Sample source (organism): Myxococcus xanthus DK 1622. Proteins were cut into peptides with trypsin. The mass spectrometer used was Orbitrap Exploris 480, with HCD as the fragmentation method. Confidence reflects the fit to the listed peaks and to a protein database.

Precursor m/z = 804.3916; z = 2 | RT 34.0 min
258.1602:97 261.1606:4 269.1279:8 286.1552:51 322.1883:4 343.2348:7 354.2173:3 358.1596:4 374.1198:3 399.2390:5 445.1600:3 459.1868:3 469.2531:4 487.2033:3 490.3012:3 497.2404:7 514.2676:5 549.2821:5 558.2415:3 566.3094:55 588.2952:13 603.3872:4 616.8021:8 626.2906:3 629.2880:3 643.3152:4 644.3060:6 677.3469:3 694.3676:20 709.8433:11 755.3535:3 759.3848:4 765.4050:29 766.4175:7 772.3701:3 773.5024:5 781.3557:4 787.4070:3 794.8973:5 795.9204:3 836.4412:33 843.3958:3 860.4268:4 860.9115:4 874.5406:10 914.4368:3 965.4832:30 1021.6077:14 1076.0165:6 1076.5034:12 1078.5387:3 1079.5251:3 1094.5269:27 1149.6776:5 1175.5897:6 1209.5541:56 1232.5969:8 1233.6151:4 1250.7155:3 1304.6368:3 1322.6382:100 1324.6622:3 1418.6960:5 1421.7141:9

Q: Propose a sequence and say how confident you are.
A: WVLDEEAAQPFFR
Chance of being right: 90%

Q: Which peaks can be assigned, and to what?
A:
258.1602	a2
286.1552	b2
322.1883	y2
358.1596	internal-LDE
374.1198	internal-DEE
399.2390	b3
445.1600	internal-DEEA
469.2531	y3
487.2033	internal-LDEE
514.2676	b4
549.2821	y4-17
566.3094	y4
643.3152	b5
677.3469	y5-17
694.3676	y5
765.4050	y6
836.4412	y7
843.3958	b7
965.4832	y8
1094.5269	y9
1209.5541	y10
1304.6368	y11-18
1322.6382	y11
1421.7141	y12

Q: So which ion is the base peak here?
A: That peak, m/z 1322.6382, is y11: the last 11 residues (LDEEAAQPFFR), charge 1+.

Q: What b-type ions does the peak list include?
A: b2, b3, b4, b5 and b7.

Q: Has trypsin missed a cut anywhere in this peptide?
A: No missed cleavages.

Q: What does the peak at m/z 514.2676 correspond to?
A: The ion observed at m/z 514.2676 is b4. It represents the first 4 residues (WVLD), charge 1+.